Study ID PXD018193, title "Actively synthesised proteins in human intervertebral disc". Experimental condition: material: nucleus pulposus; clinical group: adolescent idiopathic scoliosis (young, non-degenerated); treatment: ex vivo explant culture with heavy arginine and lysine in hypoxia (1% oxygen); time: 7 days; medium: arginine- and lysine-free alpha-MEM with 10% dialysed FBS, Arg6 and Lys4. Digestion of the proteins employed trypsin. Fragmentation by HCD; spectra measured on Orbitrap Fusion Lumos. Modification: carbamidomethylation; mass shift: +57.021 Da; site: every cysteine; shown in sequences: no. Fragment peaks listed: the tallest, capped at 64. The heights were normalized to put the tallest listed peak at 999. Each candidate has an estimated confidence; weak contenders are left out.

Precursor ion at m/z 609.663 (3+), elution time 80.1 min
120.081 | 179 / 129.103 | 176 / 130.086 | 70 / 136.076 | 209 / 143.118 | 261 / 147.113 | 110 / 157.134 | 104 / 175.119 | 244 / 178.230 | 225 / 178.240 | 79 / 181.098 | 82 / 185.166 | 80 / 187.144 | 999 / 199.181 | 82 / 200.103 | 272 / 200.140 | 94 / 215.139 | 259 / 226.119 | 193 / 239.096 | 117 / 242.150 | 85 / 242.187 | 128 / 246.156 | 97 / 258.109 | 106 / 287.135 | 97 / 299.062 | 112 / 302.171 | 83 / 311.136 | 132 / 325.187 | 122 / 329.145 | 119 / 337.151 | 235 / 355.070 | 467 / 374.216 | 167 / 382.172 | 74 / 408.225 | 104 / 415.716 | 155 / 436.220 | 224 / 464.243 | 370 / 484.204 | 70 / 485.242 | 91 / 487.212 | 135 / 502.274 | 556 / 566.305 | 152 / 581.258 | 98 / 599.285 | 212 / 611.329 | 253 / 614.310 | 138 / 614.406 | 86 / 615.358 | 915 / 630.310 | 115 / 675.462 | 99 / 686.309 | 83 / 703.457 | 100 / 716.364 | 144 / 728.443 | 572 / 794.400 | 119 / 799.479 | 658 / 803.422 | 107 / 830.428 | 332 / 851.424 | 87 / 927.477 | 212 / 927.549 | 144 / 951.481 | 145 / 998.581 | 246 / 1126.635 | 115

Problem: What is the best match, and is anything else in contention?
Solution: TISAQEAQAQAILQQAR [very strong]

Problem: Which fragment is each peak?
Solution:
175.119  y1
246.156  y2
374.216  y3
502.274  y4
615.358  y5
728.443  y6
799.479  y7
998.581  y9
1126.635  y10
215.139  b2
302.171  b3
630.310  b6
187.144  a2
200.103  int AQ
242.150  int LQ
258.109  int QE
287.135  int SAQ
311.136  int AQE-18
329.145  int AQE

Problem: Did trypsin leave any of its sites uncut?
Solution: Missed cleavages: none.

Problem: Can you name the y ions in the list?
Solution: y1, y2, y3, y4, y5, y6, y7, y9 and y10.

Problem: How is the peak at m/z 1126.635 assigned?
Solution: What appears at m/z 1126.635 is y10, namely the last 10 residues (QAQAILQQAR), charge 1+.

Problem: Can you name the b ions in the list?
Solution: b2, b3 and b6.